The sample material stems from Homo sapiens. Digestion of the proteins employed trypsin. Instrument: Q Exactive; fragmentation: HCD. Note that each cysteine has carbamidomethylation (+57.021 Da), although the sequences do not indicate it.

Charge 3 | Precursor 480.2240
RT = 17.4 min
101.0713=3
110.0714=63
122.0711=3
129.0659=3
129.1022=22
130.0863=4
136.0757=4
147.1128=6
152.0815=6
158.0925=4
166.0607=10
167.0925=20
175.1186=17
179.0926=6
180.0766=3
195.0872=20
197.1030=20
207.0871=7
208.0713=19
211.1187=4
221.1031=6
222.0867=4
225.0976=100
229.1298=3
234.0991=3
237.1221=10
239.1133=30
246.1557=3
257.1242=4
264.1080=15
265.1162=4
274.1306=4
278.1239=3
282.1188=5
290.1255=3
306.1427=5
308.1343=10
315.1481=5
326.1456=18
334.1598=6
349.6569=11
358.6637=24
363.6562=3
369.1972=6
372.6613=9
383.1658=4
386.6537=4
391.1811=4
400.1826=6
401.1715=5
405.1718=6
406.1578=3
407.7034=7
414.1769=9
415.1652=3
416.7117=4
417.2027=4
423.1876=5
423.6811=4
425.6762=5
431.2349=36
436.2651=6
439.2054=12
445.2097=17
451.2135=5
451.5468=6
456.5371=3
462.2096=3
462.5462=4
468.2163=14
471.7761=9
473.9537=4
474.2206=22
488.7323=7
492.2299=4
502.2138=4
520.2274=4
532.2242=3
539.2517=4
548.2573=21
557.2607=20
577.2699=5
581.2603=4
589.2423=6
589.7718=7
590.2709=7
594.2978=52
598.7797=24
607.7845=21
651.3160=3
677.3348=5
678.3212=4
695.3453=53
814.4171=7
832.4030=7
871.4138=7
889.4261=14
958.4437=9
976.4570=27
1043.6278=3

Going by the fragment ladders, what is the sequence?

For precursor m/z 480.2240 and charge 3+: neutral mass 1437.650 Da.

Series: y; read from: C-terminus; start: water plus a proton (19.018):
y1 175.1186: +156.1008 = R
y2 246.1557: +71.0371 = A
y4 431.2349: +185.0792 = a gap, perhaps A + N, or G + Q
y5 594.2978: +163.0629 = Y
y6 695.3453: +101.0475 = T
y7 832.4030: +137.0577 = H
y8 889.4261: +57.0231 = G
y9 976.4570: +87.0309 = S
Final y -> MH+: 462.20 = a gap, left open

Reading the b ions from the N-terminus, with a proton (1.007) as the start:
b2 225.0976: +224.0903 = a gap, perhaps H + S
b3 326.1456: +101.0480 = T

Across the two ladders, b 326.1456 to the complement of y 976.4570: 137.06 = H

These singly charged ions give only part of the sequence: [gap 224.0903]THSGHTY[gap 185.0792]AR.

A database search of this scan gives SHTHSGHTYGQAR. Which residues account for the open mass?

- SH: calculated 224.091, observed 224.0903
- GQ: calculated 185.080, observed 185.0792
Total: 1437.650 Da calculated, 1437.650 Da from the precursor.

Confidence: 0.99
Peak labels: 101.0713 (imm. Q); 110.0714 (imm. H); 136.0757 (imm. Y); 158.0925 (y1-NH3); 167.0925 (GH-CO internal); 175.1186 (y1); 195.0872 (GH internal); 197.1030 (a2); 207.0871 (b2-H2O); 211.1187 (HT-CO internal); 221.1031 (HT-H2O internal); 225.0976 (b2); 229.1298 (y2-NH3); 237.1221 (TY-CO internal); 239.1133 (HT internal); 246.1557 (y2); 257.1242 (GQA internal); 264.1080 (HSG-H2O internal); 265.1162 (TY internal); 282.1188 (HSG internal); 308.1343 (b3-H2O); 326.1456 (b3); 363.6562 (b7-H2O++); 372.6613 (b7++); 383.1658 (THSG internal); 407.7034 (y7-H2O++); 414.1769 (b8-H2O++); 423.1876 (b8++); 431.2349 (y4); 451.2135 (y12+++); 451.5468 (y12+++ isotope); 474.2206 (precursor-H2O+++); 488.7323 (y9++); 532.2242 (b5-H2O); 548.2573 (y10-H2O++); 557.2607 (y10++); 577.2699 (y5-NH3); 589.2423 (b6-H2O); 594.2978 (y5); 598.7797 (y11-H2O++); 607.7845 (y11++); 677.3348 (y6-H2O); 678.3212 (y6-NH3); 695.3453 (y6); 832.4030 (y7); 871.4138 (y8-H2O); 889.4261 (y8); 958.4437 (y9-H2O); 976.4570 (y9)